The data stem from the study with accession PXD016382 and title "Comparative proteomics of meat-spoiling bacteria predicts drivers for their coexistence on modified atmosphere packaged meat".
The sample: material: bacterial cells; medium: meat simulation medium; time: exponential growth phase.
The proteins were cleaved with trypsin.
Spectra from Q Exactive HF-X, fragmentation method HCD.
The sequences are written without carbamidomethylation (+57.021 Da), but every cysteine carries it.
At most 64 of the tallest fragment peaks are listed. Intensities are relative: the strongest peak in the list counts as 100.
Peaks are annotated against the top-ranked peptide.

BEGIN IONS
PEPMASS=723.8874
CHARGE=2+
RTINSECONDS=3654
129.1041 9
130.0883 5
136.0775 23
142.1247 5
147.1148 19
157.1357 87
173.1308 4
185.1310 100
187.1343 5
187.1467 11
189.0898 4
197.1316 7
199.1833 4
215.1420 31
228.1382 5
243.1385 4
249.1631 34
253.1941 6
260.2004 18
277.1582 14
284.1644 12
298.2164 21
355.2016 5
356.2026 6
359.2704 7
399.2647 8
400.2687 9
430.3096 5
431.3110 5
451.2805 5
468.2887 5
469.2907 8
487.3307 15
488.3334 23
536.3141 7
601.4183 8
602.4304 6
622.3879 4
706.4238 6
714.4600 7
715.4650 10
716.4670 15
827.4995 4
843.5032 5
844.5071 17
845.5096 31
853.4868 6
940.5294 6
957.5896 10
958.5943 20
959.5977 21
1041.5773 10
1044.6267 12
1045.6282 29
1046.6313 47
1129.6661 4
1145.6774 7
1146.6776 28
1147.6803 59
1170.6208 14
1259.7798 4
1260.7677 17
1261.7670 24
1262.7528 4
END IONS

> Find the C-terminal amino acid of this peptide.
The residue is lysine (K).

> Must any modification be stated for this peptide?
No modification to report.

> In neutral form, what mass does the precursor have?
By the relation M = (m/z − 1.00728) × 2, M is 1445.760 Da.

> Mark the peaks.
147.1148 -> y_1 +K; 260.2004 -> y_2 +L; 536.3141 -> y_4 +FE; 706.4238 -> y_6 +GI; 853.4868 -> y_7 +F; 940.5294 -> y_8 +S; 1041.5773 -> y_9 +T; 1170.6208 -> y_10 +E; 277.1582 -> b_2 +YL; 129.1041 -> y_1-H2O; 130.0883 -> y_1-NH3; 249.1631 -> a_2; 136.0775 -> Imm-Y

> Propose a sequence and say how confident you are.
YLETSFGIFELK (prob. 0.99)